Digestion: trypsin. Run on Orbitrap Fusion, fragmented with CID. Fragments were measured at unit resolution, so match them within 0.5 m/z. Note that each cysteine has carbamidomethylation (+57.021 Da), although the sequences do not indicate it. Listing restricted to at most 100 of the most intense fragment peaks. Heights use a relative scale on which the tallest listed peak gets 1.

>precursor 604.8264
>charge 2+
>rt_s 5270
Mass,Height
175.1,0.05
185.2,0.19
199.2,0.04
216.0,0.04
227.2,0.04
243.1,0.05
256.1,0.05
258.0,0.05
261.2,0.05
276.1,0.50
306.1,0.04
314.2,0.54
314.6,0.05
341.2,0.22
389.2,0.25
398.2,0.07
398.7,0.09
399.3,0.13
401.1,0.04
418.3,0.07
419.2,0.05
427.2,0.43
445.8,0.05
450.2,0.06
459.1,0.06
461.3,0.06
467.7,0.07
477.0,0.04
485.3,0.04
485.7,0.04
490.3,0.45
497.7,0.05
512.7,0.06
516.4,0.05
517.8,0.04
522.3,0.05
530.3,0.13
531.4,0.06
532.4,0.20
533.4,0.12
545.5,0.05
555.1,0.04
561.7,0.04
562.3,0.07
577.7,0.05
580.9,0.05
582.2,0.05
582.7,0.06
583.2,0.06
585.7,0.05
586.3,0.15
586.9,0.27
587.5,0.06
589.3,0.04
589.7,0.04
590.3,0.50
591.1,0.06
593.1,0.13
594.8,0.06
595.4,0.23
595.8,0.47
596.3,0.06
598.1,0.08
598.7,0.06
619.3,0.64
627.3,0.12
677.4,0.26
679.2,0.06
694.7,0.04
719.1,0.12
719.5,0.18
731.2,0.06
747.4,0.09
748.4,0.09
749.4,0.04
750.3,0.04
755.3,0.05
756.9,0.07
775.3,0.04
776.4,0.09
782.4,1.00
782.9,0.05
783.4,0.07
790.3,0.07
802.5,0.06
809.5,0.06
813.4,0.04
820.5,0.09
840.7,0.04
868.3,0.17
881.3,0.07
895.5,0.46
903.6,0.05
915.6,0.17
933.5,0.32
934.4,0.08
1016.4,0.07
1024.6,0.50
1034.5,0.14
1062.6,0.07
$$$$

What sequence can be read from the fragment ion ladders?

A precursor at m/z 604.8264 with charge 2+ means a neutral mass of 1207.638 Da.

y-ion ladder, read starting at the C-terminus, from H2O plus a proton (19.018):
y1 175.1: +156.1 = R
y2 276.1: +101.0 = T
y3 389.2: +113.1 = L/I
y4 490.3: +101.1 = T
y5 619.3: +129.0 = E
y6 782.4: +163.1 = Y
y7 895.5: +113.1 = L/I
y8 1024.6: +129.1 = E
Subtracting the last y ion from MH+: 184.0 = tentatively A + L/I, or P + S, order unknown

b ions, from the N-terminus, starting at a proton (1.007):
b2 185.2: +184.2 = tentatively A + L/I, or P + S, order unknown
b3 314.2: +129.0 = E
b4 427.2: +113.0 = L/I
b5 590.3: +163.1 = Y
b7 820.5: +230.2 = tentatively D + D, or E + T, or M + V, order unknown
b8 933.5: +113.0 = L/I
b9 1034.5: +101.0 = T
MH+ less water exceeds the last b ion by 156.1, corresponding to R

The steps fix [184.2]ELYETLTR, where a mass stands for residues that they leave open. L stands for leucine or isoleucine, which have the same mass.

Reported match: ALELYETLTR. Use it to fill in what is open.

184.2 = AL (calculated 184.121)
Peptide mass: 1207.645 Da (calculated).

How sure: 99%
Peaks accounted for:
ion	m/z
y6+	782.4
y5+	619.3
b3+	314.2
y2+	276.1
y8+	1024.6
b5+	590.3
p-H2O++	595.8
y7+	895.5
y4+	490.3
b4+	427.2
b8+	933.5
y3+	389.2
b2+	185.2
b9+	1034.5
a4+	399.3
b7+	820.5
b8+ iso1	934.4
a5+	562.3
b9-H2O+	1016.4
b7-H2O+	802.5
y1+	175.1